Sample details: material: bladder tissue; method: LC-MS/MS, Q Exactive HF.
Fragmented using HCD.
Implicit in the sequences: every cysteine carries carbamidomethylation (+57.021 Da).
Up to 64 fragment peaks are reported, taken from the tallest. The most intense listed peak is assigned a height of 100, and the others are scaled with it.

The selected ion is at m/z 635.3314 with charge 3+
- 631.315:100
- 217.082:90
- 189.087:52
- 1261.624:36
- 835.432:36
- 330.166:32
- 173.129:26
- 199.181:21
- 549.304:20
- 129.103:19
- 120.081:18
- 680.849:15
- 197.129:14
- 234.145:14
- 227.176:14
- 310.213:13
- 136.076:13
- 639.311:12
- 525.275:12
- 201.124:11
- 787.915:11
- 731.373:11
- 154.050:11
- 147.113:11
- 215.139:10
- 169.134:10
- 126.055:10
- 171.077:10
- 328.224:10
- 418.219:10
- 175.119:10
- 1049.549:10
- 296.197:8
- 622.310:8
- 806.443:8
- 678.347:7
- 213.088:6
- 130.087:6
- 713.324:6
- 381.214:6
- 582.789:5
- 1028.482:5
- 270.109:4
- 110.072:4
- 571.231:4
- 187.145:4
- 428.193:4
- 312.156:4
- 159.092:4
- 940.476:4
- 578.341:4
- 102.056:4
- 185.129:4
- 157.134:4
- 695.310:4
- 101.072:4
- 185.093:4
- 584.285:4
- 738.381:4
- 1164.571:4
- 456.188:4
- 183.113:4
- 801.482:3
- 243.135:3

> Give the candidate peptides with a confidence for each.
SELLTVPDGWKEPAFSK (confident, 99%)

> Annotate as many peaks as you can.
147.113 -> y1, 234.145 -> y2, 381.214 -> y3, 549.304 -> y5, 678.347 -> y6, 806.443 -> y7, 1049.549 -> y9, 525.275 -> y9^2+, 1164.571 -> y10, 582.789 -> y10^2+, 1261.624 -> y11, 631.315 -> y11^2+, 680.849 -> y12^2+, 731.373 -> y13^2+, 787.915 -> y14^2+, 217.082 -> b2, 330.166 -> b3, 129.103 -> y1-H2O, 130.087 -> y1-NH3, 622.310 -> y11-H2O^2+, 312.156 -> b3-H2O, 189.087 -> a2, 169.134 -> int(VP-CO), 173.129 -> int(TV-CO), 183.113 -> int(TV-H2O), 185.093 -> int(PD-CO), 187.145 -> int(LT-CO), 197.129 -> int(VP), 199.181 -> int(LL-CO), 201.124 -> int(TV), 213.088 -> int(PD), 215.139 -> int(LT), 227.176 -> int(LL), 243.135 -> int(EL), 270.109 -> int(PDG), 310.213 -> int(LLT-H2O), 328.224 -> int(LLT), 456.188 -> int(PDGW), 584.285 -> int(PDGWK), 713.324 -> int(PDGWKE), 102.056 -> immonium E, 120.081 -> immonium F, 159.092 -> immonium W

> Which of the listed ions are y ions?
y1, y2, y3, y5, y6, y7, y9, y10, y11, y12, y13 and y14.